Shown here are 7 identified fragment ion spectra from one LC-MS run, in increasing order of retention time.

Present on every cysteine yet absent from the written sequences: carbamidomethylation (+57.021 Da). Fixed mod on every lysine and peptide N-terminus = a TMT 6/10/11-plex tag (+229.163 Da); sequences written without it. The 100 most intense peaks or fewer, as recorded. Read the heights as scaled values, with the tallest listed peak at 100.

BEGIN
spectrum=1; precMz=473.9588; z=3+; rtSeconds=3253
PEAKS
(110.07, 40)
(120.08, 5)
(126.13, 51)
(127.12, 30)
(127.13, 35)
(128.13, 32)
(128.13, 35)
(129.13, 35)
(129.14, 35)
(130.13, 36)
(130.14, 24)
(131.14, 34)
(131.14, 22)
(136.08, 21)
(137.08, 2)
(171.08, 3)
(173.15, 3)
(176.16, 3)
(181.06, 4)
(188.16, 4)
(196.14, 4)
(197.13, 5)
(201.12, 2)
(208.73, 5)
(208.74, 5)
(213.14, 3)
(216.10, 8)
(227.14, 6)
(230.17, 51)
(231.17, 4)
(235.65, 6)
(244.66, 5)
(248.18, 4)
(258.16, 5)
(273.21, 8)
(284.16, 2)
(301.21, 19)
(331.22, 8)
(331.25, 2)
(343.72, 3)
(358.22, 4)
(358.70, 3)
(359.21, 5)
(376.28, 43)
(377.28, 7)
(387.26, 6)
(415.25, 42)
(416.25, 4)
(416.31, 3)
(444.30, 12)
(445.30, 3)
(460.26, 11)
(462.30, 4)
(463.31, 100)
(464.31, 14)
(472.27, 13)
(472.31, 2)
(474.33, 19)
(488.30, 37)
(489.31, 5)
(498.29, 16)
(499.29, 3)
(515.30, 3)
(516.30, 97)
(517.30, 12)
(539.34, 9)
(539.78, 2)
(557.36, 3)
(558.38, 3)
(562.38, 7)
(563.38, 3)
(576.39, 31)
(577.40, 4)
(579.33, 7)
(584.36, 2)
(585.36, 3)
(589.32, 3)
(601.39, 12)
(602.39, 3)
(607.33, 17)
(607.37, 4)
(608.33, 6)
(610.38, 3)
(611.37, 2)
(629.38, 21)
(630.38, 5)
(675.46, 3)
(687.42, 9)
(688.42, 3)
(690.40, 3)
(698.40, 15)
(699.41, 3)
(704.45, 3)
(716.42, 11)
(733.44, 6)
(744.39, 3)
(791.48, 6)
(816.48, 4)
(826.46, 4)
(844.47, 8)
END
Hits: {"ANTLSQLSK": "almost certain, 99%"}
What each peak is: 376.28 y1, 463.31 y2, 576.39 y3, 704.45 y4, 791.48 y5, 301.21 b1, 415.25 b2, 516.30 b3, 629.38 b4, 716.42 b5, 844.47 b6, 445.30 y2-H2O, 558.38 y3-H2O, 687.42 y4-NH3, 343.72 y4-H2O 2+, 498.29 b3-H2O, 611.37 b4-H2O, 698.40 b5-H2O, 826.46 b6-H2O, 273.21 a1, 387.26 a2, 488.30 a3, 601.39 a4, 688.42 a5, 816.48 a6, 201.12 internal LS, 216.10 internal NT, 230.17 cleaved tag, 126.13 reporter, 127.12 reporter, 127.13 reporter, 128.13 reporter, 128.13 reporter, 129.13 reporter, 129.14 reporter, 130.13 reporter, 130.14 reporter, 131.14 reporter, 131.14 reporter, 231.17 cleaved tag iso1, 377.28 y1 iso1, 416.25 b2 iso1, 464.31 y2 iso1, 489.31 a3 iso1, 499.29 b3-H2O iso1, 517.30 b3 iso1, 577.40 y3 iso1, 602.39 a4 iso1, 630.38 b4 iso1, 699.41 b5-H2O iso1

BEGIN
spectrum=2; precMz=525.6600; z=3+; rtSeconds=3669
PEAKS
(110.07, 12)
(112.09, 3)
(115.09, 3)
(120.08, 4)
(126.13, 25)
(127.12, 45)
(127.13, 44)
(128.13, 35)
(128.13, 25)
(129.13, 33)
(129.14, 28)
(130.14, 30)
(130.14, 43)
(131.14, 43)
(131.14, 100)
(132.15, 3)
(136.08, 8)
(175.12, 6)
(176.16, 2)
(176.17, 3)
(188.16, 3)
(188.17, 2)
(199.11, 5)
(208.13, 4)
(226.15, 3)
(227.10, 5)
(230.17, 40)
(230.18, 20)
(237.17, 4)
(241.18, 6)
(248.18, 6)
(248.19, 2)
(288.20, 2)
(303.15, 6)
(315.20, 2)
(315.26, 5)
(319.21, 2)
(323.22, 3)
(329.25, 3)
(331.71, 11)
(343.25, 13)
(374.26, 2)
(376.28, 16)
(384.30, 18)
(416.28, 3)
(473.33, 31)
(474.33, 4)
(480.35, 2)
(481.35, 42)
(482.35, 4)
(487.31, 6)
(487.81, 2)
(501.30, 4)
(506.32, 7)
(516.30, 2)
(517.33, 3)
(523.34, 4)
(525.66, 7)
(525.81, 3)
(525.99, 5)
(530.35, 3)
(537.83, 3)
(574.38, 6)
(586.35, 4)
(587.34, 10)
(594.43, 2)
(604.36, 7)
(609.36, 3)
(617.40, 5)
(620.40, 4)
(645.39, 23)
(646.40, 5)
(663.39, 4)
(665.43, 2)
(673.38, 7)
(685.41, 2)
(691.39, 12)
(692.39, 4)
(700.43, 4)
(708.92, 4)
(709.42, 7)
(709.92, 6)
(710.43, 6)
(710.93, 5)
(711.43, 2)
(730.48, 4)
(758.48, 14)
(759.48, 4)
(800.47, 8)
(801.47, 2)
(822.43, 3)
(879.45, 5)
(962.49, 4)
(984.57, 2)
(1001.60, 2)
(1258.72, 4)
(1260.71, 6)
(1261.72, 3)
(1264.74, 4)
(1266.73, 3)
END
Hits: {"LYRLPETPK": "almost certain, 99%"}
What each peak is: 376.28 y1, 473.33 y2, 237.17 y2 2+, 574.38 y3, 800.47 y5, 343.25 b1, 506.32 b2, 331.71 b3 2+, 1001.60 b6, 501.30 b6 2+, 685.41 y4-H2O, 645.39 b3-NH3, 758.48 b4-NH3, 984.57 b6-NH3, 315.26 a1, 525.66 precursor 3+, 112.09 immonium R-NH3, 136.08 immonium Y, 230.17 cleaved tag, 126.13 reporter, 127.12 reporter, 127.13 reporter, 128.13 reporter, 128.13 reporter, 129.13 reporter, 129.14 reporter, 130.14 reporter, 130.14 reporter, 131.14 reporter, 131.14 reporter, 132.15 reporter iso1, 474.33 y2 iso1, 525.99 precursor 3+ iso1, 646.40 b3-NH3 iso1, 759.48 b4-NH3 iso1, 801.47 y5 iso1

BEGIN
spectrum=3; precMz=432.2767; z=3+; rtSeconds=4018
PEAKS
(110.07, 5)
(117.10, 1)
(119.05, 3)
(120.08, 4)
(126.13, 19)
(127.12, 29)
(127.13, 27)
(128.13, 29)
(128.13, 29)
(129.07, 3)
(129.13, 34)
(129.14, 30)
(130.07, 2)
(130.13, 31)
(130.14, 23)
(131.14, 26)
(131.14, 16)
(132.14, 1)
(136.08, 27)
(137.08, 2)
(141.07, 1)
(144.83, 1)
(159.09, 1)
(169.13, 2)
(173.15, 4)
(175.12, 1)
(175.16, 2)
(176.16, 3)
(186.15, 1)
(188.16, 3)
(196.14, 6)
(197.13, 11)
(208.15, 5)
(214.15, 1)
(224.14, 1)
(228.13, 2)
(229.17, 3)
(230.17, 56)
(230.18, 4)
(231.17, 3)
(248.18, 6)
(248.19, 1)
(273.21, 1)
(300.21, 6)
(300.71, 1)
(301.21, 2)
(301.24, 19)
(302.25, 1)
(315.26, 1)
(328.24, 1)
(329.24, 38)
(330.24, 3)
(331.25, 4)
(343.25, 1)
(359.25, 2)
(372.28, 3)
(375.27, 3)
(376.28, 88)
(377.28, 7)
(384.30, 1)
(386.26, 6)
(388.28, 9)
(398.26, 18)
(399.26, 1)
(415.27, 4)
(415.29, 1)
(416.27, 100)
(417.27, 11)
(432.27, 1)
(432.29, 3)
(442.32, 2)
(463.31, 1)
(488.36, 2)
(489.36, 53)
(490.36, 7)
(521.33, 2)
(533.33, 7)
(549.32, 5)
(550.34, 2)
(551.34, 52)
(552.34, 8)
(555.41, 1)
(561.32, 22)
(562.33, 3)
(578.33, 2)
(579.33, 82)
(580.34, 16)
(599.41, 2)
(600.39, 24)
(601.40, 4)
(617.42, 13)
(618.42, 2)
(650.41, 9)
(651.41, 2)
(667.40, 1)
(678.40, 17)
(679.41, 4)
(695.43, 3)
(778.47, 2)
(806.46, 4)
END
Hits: {"VSYVQLK": "almost certain, 99%"}
What each peak is: 376.28 y1, 489.36 y2, 617.42 y3, 329.24 b1, 416.27 b2, 579.33 b3, 678.40 b4, 806.46 b5, 359.25 y1-NH3, 599.41 y3-H2O, 600.39 y3-NH3, 398.26 b2-H2O, 561.32 b3-H2O, 301.24 a1, 388.28 a2, 551.34 a3, 650.41 a4, 778.47 a5, 228.13 internal VQ, 136.08 immonium Y, 230.17 cleaved tag, 126.13 reporter, 127.12 reporter, 127.13 reporter, 128.13 reporter, 128.13 reporter, 129.13 reporter, 129.14 reporter, 130.13 reporter, 130.14 reporter, 131.14 reporter, 131.14 reporter, 132.14 reporter iso1, 137.08 immonium Y iso1, 231.17 cleaved tag iso1, 302.25 a1 iso1, 330.24 b1 iso1, 377.28 y1 iso1, 399.26 b2-H2O iso1, 417.27 b2 iso1, 490.36 y2 iso1, 552.34 a3 iso1, 562.33 b3-H2O iso1, 580.34 b3 iso1, 601.40 y3-NH3 iso1, 618.42 y3 iso1, 651.41 a4 iso1, 679.41 b4 iso1

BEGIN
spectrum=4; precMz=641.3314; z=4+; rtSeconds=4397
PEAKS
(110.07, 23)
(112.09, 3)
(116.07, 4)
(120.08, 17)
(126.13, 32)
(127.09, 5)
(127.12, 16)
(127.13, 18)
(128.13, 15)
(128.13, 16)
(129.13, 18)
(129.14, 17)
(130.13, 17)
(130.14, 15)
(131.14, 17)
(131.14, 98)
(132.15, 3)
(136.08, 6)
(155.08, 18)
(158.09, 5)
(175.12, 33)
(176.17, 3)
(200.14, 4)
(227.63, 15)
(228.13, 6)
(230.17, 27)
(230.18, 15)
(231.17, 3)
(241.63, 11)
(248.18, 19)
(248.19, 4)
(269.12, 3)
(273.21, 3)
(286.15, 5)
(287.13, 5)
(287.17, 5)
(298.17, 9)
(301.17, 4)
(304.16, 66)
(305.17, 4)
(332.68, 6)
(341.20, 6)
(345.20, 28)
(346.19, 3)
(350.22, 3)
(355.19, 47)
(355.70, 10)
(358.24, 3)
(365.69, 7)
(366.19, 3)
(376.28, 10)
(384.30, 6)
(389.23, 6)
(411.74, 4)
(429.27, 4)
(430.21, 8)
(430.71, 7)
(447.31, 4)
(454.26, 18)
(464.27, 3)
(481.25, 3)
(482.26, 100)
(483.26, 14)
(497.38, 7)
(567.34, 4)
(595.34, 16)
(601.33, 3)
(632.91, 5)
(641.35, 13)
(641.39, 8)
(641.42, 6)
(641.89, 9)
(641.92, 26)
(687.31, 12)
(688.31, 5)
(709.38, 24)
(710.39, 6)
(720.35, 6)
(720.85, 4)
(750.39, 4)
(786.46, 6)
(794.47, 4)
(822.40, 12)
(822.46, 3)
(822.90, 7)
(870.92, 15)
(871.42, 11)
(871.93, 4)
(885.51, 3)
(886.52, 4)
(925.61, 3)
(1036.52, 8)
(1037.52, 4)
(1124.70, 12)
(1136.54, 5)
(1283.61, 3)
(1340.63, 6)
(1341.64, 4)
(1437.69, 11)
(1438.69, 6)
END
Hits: {"DHINLPGFSGQNPLRGPNDER": "almost certain, 99%"}
What each peak is: 175.12 y1, 304.16 y2, 687.31 y6, 720.35 y13 2+, 822.40 y15 2+, 870.92 y16 2+, 345.20 b1, 482.26 b2, 241.63 b2 2+, 595.34 b3, 298.17 b3 2+, 709.38 b4, 355.19 b4 2+, 822.46 b5, 411.74 b5 2+, 158.09 y1-NH3, 286.15 y2-H2O, 287.13 y2-NH3, 1036.52 y9-NH3, 346.19 b4-H2O 2+, 454.26 a2, 567.34 a3, 794.47 a5, 127.09 internal PG-CO, 155.08 internal PG, 200.14 internal IN-CO, 228.13 internal IN, 269.12 internal GPN, 110.07 immonium H, 112.09 immonium R-NH3, 120.08 immonium F, 230.17 cleaved tag, 126.13 reporter, 127.12 reporter, 127.13 reporter, 128.13 reporter, 128.13 reporter, 129.13 reporter, 129.14 reporter, 130.13 reporter, 130.14 reporter, 131.14 reporter, 131.14 reporter, 132.15 reporter iso1, 231.17 cleaved tag iso1, 305.17 y2 iso1, 355.70 b4 2+ iso1, 483.26 b2 iso1, 688.31 y6 iso1, 710.39 b4 iso1, 720.85 y13 2+ iso1, 822.90 y15 2+ iso1, 871.42 y16 2+ iso1, 871.93 y16 2+ iso2, 1037.52 y9-NH3 iso1

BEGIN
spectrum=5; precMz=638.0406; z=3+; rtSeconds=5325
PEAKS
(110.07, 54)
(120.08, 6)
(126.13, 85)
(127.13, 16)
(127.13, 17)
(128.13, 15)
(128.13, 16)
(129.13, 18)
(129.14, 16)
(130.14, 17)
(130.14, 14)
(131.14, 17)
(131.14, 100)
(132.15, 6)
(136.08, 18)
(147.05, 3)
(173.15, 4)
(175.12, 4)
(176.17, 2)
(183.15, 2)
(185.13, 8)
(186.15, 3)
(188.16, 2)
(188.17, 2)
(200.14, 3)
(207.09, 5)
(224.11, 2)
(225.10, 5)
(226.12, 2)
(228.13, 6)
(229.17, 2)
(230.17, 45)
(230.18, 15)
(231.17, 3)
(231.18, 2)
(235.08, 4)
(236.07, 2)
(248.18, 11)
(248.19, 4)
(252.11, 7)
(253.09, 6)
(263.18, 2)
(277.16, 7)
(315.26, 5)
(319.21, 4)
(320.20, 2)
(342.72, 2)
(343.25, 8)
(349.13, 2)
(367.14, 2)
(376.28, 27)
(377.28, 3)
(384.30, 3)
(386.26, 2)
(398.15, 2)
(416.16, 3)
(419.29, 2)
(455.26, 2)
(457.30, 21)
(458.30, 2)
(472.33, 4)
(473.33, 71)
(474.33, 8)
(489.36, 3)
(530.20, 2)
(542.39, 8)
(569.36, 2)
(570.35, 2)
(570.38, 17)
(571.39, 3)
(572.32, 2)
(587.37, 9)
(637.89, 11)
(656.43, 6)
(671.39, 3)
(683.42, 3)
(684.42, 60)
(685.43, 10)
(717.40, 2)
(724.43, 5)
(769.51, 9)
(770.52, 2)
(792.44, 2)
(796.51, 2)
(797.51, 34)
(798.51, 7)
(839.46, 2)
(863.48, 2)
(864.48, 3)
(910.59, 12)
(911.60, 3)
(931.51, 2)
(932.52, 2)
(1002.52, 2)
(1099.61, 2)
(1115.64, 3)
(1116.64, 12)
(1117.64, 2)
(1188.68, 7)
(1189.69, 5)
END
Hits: {"INLNLIYDHNPK": "almost certain, 99%"}
What each peak is: 376.28 y1, 473.33 y2, 587.37 y3, 724.43 y4, 839.46 y5, 1002.52 y6, 343.25 b1, 457.30 b2, 570.38 b3, 684.42 b4, 797.51 b5, 910.59 b6, 1188.68 b8, 569.36 y3-H2O, 570.35 y3-NH3, 315.26 a1, 542.39 a3, 656.43 a4, 769.51 a5, 200.14 internal NL-CO, 224.11 internal HN-CO, 225.10 internal DH-CO, 228.13 internal NL, 252.11 internal HN, 253.09 internal DH, 367.14 internal DHN, 416.16 internal YDH, 455.26 internal NLNL, 530.20 internal YDHN, 110.07 immonium H, 136.08 immonium Y, 230.17 cleaved tag, 126.13 reporter, 127.13 reporter, 127.13 reporter, 128.13 reporter, 128.13 reporter, 129.13 reporter, 129.14 reporter, 130.14 reporter, 130.14 reporter, 131.14 reporter, 131.14 reporter, 132.15 reporter iso1, 231.17 cleaved tag iso1, 377.28 y1 iso1, 458.30 b2 iso1, 474.33 y2 iso1, 571.39 b3 iso1, 685.43 b4 iso1, 770.52 a5 iso1, 798.51 b5 iso1, 911.60 b6 iso1, 1189.69 b8 iso1

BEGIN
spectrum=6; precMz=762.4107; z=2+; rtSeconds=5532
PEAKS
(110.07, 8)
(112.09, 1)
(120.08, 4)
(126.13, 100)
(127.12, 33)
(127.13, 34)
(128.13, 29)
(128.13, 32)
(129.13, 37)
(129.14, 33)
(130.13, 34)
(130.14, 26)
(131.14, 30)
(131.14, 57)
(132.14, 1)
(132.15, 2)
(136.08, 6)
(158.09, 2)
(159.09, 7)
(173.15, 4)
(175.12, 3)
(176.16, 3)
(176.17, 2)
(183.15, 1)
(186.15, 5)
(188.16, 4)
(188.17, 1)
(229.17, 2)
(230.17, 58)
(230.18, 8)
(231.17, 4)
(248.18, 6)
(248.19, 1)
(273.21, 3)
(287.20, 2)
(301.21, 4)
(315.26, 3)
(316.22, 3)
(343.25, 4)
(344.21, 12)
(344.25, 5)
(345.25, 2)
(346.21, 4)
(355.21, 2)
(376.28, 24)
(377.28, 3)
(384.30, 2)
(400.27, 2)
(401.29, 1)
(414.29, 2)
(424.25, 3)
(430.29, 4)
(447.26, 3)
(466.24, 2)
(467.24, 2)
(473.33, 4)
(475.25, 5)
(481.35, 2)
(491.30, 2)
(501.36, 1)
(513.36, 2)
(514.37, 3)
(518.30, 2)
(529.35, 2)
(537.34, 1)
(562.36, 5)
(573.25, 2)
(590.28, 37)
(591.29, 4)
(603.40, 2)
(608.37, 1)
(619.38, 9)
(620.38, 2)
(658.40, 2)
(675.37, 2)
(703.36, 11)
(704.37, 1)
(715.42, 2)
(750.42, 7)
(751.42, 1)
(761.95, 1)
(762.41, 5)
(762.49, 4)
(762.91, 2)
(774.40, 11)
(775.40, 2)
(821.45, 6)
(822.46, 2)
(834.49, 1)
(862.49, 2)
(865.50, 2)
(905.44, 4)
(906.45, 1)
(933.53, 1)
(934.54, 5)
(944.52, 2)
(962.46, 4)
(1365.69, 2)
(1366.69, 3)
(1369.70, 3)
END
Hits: {"NMDIAMGWK": "almost certain, 99%"}
What each peak is: 376.28 y1, 562.36 y2, 619.38 y3, 750.42 y4, 821.45 y5, 934.54 y6, 344.21 b1, 475.25 b2, 590.28 b3, 703.36 b4, 774.40 b5, 905.44 b6, 962.46 b7, 573.25 b3-NH3, 316.22 a1, 447.26 a2, 675.37 a4, 762.41 precursor 2+, 159.09 immonium W, 230.17 cleaved tag, 126.13 reporter, 127.12 reporter, 127.13 reporter, 128.13 reporter, 128.13 reporter, 129.13 reporter, 129.14 reporter, 130.13 reporter, 130.14 reporter, 131.14 reporter, 131.14 reporter, 132.14 reporter iso1, 132.15 reporter iso1, 231.17 cleaved tag iso1, 377.28 y1 iso1, 591.29 b3 iso1, 620.38 y3 iso1, 704.37 b4 iso1, 751.42 y4 iso1, 762.91 precursor 2+ iso1, 775.40 b5 iso1, 822.46 y5 iso1, 906.45 b6 iso1

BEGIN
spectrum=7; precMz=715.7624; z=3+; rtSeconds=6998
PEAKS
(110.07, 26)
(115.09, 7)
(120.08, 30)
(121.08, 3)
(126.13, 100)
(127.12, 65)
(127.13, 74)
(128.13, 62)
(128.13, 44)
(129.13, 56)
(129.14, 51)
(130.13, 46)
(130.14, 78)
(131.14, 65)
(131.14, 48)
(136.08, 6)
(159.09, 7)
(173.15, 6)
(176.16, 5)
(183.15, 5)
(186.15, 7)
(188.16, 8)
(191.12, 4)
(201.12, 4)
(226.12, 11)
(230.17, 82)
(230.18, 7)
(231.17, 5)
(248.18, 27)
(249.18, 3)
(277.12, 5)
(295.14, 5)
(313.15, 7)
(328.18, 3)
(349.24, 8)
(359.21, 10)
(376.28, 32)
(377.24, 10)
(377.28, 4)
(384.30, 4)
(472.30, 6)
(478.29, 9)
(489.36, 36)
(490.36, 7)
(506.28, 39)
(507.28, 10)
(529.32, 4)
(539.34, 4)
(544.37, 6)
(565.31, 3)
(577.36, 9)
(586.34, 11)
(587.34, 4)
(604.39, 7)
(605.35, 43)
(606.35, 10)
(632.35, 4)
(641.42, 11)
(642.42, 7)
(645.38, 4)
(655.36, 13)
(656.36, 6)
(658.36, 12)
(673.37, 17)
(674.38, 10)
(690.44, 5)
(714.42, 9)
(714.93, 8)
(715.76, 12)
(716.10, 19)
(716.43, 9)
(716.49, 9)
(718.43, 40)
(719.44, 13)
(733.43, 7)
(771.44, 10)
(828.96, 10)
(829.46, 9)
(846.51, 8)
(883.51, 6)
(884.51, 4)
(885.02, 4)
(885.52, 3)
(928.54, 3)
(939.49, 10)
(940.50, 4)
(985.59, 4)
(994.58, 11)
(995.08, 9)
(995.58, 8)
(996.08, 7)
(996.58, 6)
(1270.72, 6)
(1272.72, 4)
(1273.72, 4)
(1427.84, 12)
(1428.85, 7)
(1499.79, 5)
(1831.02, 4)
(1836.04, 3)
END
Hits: {"FEVIPQSIRLEDLK": "almost certain, 99%"}
What each peak is: 376.28 y1, 489.36 y2, 604.39 y3, 733.43 y4, 846.51 y5, 1427.84 y10, 377.24 b1, 506.28 b2, 605.35 b3, 718.43 b4, 771.44 b11 2+, 828.96 b12 2+, 985.59 y6-NH3, 349.24 a1, 478.29 a2, 577.36 a3, 690.44 a4, 715.76 precursor 3+, 295.14 internal PQS-H2O, 313.15 internal PQS, 120.08 immonium F, 230.17 cleaved tag, 126.13 reporter, 127.12 reporter, 127.13 reporter, 128.13 reporter, 128.13 reporter, 129.13 reporter, 129.14 reporter, 130.13 reporter, 130.14 reporter, 131.14 reporter, 131.14 reporter, 121.08 immonium F iso1, 231.17 cleaved tag iso1, 377.28 y1 iso1, 490.36 y2 iso1, 507.28 b2 iso1, 606.35 b3 iso1, 716.10 precursor 3+ iso1, 716.43 precursor 3+ iso2, 719.44 b4 iso1, 829.46 b12 2+ iso1, 1428.85 y10 iso1

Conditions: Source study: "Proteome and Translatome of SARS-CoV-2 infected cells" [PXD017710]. The sample is from Homo sapiens. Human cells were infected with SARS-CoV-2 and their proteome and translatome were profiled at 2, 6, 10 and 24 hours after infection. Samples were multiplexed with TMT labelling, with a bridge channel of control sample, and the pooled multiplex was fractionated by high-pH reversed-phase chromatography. Conditions of this sample: run type: fraction series; material: cells; fraction: 6. The digest was prepared with trypsin. Fragmentation by HCD; spectra measured on Q Exactive HF.